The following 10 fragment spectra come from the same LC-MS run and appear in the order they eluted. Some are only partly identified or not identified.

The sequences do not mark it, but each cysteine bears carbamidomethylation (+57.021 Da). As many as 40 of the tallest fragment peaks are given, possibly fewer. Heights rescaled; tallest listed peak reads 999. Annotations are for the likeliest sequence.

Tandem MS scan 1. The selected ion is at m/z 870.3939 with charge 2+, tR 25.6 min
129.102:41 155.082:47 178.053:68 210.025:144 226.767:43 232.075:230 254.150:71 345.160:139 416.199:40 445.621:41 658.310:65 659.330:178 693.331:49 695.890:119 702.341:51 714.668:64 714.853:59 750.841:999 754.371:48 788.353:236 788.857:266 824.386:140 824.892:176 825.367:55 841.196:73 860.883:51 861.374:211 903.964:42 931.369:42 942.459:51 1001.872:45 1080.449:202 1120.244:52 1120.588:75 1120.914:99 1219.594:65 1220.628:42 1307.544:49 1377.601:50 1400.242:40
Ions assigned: 1080.449 (y10), 754.371 (y14++), 232.075 (b2), 345.160 (b3), 416.199 (b4), 659.330 (b6), 693.331 (b13++), 750.841 (b14++), 1377.601 (y13-NH3), 825.367 (y15-H2O++), 860.883 (prec-H2O++), 861.374 (prec-NH3++), 155.082 (int. PG)
Proposed peptide: ACIASRPGQCGRADGY via the M+1 peak (fairly high)
Measured neutral mass: 1738.773 Da (M+1 peak)

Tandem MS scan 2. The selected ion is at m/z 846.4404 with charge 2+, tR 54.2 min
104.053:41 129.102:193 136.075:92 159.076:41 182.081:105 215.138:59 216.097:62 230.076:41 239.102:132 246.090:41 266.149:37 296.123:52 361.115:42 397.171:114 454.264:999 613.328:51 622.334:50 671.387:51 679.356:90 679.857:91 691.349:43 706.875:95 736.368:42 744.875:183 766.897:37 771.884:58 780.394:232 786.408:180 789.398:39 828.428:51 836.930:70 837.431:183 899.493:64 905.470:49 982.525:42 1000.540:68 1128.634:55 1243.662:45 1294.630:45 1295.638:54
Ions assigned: 691.349 (y6), 905.470 (y8), 671.387 (b6), 786.408 (b7), 899.493 (b8), 1000.540 (b9), 1128.634 (b10), 1243.662 (b11), 622.334 (b11++), 679.356 (b12++), 744.875 (b13++), 780.394 (b14++), 982.525 (b9-H2O), 613.328 (b11-H2O++), 736.368 (b13-NH3++), 771.884 (b14-NH3++), 836.930 (prec-H2O++), 837.431 (prec-NH3++), 361.115 (int. DNM), 104.053 (immonium M), 679.857 (b12++ isotope)
Proposed peptide: KRETGVDLTKDNMAL via the M+1 peak (high)
Measured neutral mass: 1690.866 Da (M+1 peak)

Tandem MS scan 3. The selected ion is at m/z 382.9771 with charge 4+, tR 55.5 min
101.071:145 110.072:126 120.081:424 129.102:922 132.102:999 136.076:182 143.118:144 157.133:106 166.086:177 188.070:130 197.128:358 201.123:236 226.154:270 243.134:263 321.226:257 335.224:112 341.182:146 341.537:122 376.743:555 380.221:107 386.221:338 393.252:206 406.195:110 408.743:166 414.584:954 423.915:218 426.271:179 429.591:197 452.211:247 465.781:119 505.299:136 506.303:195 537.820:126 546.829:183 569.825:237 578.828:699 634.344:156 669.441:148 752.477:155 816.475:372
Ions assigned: 132.102 (y1), 669.441 (b6), 335.224 (b6++), 816.475 (b7), 408.743 (b7++), 578.828 (b10++), 386.221 (b10+++), 423.915 (b11+++), 243.134 (y2-NH3), 752.477 (b7-CH4SO), 569.825 (b10-H2O++), 341.182 (int. PKD), 101.071 (immonium Q)
Proposed peptide: AKRVTIM[Oxidation]PKDIQL (fairly high)
Mass error: -0.9 ppm
Measured neutral mass: 1527.879 Da

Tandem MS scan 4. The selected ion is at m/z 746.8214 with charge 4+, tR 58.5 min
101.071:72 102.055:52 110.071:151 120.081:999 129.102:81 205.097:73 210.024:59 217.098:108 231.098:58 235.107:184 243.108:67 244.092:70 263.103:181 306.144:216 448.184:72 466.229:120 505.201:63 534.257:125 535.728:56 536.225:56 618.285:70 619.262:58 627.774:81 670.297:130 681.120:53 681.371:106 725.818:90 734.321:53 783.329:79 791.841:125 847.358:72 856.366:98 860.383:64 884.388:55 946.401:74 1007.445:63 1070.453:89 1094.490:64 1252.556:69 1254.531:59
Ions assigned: 205.097 (y1), 306.144 (y2), 860.383 (y7), 1007.445 (y8), 1094.490 (y9), 1252.556 (y11), 670.297 (y12++), 734.321 (y13++), 791.841 (y14++), 856.366 (y15++), 263.103 (b2), 505.201 (b4), 618.285 (b5), 884.388 (b7), 1070.453 (b9), 535.728 (b9++), 725.818 (y13-NH3++), 783.329 (y14-NH3++), 847.358 (y15-H2O++), 1254.531 (b11-H2O), 627.774 (b11-H2O++), 235.107 (a2), 231.098 (int. TE), 243.108 (int. NQ), 244.092 (int. DQ), 101.071 (immonium Q), 102.055 (immonium E), 110.071 (immonium H), 120.081 (immonium F), 536.225 (b9++ isotope)
Proposed peptide: FDNQIHEADTTEDQSGTSFDKSSHTW via the M+1 peak (high)
Measured neutral mass: 2983.256 Da (M+1 peak)

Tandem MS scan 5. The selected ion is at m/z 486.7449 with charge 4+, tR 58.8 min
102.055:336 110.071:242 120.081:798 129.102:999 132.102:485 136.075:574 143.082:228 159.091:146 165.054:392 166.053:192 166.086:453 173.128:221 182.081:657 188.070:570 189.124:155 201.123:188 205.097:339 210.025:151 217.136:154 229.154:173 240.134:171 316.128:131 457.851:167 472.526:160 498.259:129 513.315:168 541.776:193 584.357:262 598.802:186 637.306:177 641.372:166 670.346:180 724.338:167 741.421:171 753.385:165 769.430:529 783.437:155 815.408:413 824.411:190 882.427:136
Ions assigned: 182.081 (y1), 753.385 (y6), 882.427 (y7), 498.259 (y8++), 541.776 (y9++), 598.802 (y10++), 102.055 (immonium E), 136.075 (immonium Y)
Proposed peptide: SMKASLENSLEETKGRY via the M+1 peak (fairly high)
Measured neutral mass: 1942.950 Da (M+1 peak)

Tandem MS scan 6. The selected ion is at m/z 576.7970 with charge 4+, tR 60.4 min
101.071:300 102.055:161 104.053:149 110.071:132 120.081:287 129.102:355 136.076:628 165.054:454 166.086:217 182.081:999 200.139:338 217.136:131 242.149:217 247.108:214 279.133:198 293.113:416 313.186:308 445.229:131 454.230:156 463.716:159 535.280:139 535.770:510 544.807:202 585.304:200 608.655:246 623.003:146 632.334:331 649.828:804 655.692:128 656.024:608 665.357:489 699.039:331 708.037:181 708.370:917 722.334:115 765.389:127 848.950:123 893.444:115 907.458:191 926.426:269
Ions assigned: 182.081 (y1), 765.389 (y6), 893.444 (y7), 535.770 (b10++), 585.304 (b11++), 649.828 (b12++), 608.655 (b16+++), 632.334 (b17+++), 665.357 (b18+++), 708.370 (b19+++), 293.113 (y2-H2O), 242.149 (int. QL), 101.071 (immonium Q), 102.055 (immonium E), 136.076 (immonium Y)
Proposed peptide: RAGSQLRN[Deamidated]ADVELQQRAVEY (medium) or RAGSQ[Deamidated]LRNADVELQQRAVEY (very low)
Measured neutral mass: 2303.159 Da

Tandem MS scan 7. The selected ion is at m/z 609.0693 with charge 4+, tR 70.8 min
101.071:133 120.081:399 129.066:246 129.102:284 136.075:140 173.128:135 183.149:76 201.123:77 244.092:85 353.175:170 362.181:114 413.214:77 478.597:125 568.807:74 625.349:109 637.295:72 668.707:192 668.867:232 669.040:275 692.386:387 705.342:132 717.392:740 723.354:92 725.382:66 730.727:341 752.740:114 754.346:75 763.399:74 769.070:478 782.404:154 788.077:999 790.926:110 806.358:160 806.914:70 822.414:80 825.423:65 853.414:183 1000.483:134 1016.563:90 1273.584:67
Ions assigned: 568.807 (y10++), 625.349 (y11++), 668.867 (y12++), 717.392 (y13++), 478.597 (y13+++), 790.926 (y14++), 668.707 (y18+++), 692.386 (y19+++), 730.727 (y20+++), 769.070 (y21+++), 788.077 (y22+++), 129.066 (b2), 244.092 (b3), 754.346 (b8), 853.414 (b9), 1000.483 (b10), 101.071 (a2), 825.423 (a9), 173.128 (int. SI-CO), 201.123 (int. SI), 120.081 (immonium F), 669.040 (y18+++ isotope)
Proposed peptide: AGDDAPRAVFPSIVGRPRHQGVM (high)
Mass error: -0.6 ppm
Measured neutral mass: 2432.248 Da

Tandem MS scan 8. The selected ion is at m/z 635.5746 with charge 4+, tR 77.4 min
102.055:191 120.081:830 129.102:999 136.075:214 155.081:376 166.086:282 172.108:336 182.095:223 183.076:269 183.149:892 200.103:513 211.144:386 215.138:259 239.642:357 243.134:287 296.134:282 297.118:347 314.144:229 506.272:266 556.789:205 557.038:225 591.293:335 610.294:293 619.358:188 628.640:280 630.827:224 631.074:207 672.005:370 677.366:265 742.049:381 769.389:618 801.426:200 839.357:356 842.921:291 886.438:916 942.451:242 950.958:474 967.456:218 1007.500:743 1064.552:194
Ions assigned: 166.086 (y1), 610.294 (y5), 839.357 (y7), 967.456 (y8), 769.389 (y14++), 842.921 (y15++), 886.438 (y16++), 591.293 (y16+++), 950.958 (y17++), 1007.500 (y18++), 672.005 (y18+++), 742.049 (y20+++), 556.789 (y20++++), 200.103 (b2), 314.144 (b3), 942.451 (y17-NH3++), 182.095 (b2-H2O), 183.076 (b2-NH3), 296.134 (b3-H2O), 297.118 (b3-NH3), 506.272 (b5-H2O), 619.358 (b6-H2O), 172.108 (a2), 183.149 (int. PI-CO), 211.144 (int. PI), 215.138 (int. LE-CO), 243.134 (int. LE), 102.055 (immonium E), 120.081 (immonium F), 557.038 (y20++++ isotope)
Proposed peptide: QANPILESFGNAKTVKNDNSSRF via the M+2 peak (high)
Measured neutral mass: 2538.269 Da (M+2 peak)

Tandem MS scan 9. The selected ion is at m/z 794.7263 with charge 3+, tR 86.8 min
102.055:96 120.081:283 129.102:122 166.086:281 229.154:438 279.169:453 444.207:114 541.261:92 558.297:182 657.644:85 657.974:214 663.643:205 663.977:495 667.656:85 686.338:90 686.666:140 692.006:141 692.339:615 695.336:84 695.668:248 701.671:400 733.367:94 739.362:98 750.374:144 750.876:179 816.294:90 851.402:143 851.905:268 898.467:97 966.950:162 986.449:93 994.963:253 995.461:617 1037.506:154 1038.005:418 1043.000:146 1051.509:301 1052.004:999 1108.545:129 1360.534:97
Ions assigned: 166.086 (y1), 279.169 (y2), 898.467 (b8), 750.374 (b13++), 851.402 (b15++), 994.963 (b18++), 1051.509 (b19++), 986.449 (b18-NH3++), 1043.000 (b19-NH3++), 102.055 (immonium E), 120.081 (immonium F), 750.876 (b13++ isotope), 851.905 (b15++ isotope), 995.461 (b18++ isotope), 1052.004 (b19++ isotope)
Proposed peptide: SRSLPELDRDKSDSDTEGLLF via the M+2 peak (fairly high)
Measured neutral mass: 2381.157 Da (M+2 peak)

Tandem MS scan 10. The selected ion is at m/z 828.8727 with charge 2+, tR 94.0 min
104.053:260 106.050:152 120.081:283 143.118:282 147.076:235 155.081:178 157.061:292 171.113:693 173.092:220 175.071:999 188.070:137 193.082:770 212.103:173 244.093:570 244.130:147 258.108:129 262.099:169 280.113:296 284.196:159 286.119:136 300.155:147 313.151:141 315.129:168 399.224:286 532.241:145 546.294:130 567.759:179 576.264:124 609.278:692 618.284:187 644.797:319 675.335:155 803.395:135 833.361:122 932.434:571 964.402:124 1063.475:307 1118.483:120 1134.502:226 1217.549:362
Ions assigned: 106.050 (y1), 193.082 (y2), 280.113 (y3), 171.113 (b2), 284.196 (b3), 399.224 (b4), 546.294 (b5), 675.335 (b6), 803.395 (b7), 932.434 (b8), 1063.475 (b9), 1134.502 (b10), 175.071 (y2-H2O), 262.099 (y3-H2O), 576.264 (y7-H2O), 964.402 (y10-H2O), 1217.549 (b11-H2O), 143.118 (a2), 155.081 (int. AT-H2O), 173.092 (int. AT), 244.130 (int. ATA), 258.108 (int. EQ), 300.155 (int. ALD), 104.053 (immonium M), 120.081 (immonium F)
Proposed peptide: VALDFEQEMATAASSS (high)
Mass error: -2.4 ppm
Measured neutral mass: 1655.731 Da

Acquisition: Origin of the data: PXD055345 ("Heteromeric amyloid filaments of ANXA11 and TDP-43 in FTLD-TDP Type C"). The material is from Homo sapiens. Experimental condition: material: prefrontal cortex, sarkosyl-insoluble filament extract; clinical group: FTLD-TDP type C; extract: sarkosyl-insoluble, chymotrypsin digest; fraction: 2. Cleaved with chymotrypsin. MS instrument: Q Exactive Plus | fragmentation: HCD.